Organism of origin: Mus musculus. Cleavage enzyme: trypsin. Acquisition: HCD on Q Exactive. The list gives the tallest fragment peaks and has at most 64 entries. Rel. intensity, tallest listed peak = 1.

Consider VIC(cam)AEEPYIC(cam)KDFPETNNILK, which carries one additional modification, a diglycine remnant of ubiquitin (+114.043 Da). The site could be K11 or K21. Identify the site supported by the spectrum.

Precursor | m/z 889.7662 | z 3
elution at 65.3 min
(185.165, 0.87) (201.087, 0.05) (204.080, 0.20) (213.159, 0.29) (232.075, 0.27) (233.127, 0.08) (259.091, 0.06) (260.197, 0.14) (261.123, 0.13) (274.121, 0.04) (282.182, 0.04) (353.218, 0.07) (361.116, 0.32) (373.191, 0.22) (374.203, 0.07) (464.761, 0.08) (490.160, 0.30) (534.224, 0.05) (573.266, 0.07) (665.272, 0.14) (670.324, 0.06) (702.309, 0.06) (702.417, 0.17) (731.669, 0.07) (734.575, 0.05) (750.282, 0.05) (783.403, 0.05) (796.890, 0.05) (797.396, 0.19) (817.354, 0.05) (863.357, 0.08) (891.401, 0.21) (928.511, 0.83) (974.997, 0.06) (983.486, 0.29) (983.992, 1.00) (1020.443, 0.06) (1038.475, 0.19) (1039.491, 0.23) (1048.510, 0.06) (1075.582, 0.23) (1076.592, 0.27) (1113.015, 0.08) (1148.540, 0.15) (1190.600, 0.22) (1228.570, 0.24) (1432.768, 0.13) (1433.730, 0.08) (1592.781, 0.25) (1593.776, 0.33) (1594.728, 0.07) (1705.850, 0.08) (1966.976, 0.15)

Ion evidence (y8 at 928.511, y9 at 1075.582 and y10 at 1190.600) fits K11, not K21. K11 is the modified position, so the peptide reads VIC(cam)AEEPYIC(cam)K(gg)DFPETNNILK.

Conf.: 0.99
Fragment matches:
a2: 185.165
int. AE: 201.087
int. C(cam)A-28: 204.080
b2: 213.159
int. C(cam)A: 232.075
int. PY-28: 233.127
int. EE: 259.091
y2: 260.197
int. PY: 261.123
int. IC(cam): 274.121
int. C(cam)AE: 361.116
b3: 373.191
y8^2+: 464.761
int. C(cam)AEE: 490.160
b5: 573.266
int. C(cam)K(gg)DF: 665.272
b6: 702.309
y6: 702.417
y12^2+: 796.890
int. PYIC(cam)K(gg)D: 891.401
y8: 928.511
y15^2+: 983.486
y16-17^2+: 1039.491
y9: 1075.582
y9 isotope: 1076.592
y10: 1190.600
y11: 1432.768
y12: 1592.781
y12 isotope: 1593.776
y13: 1705.850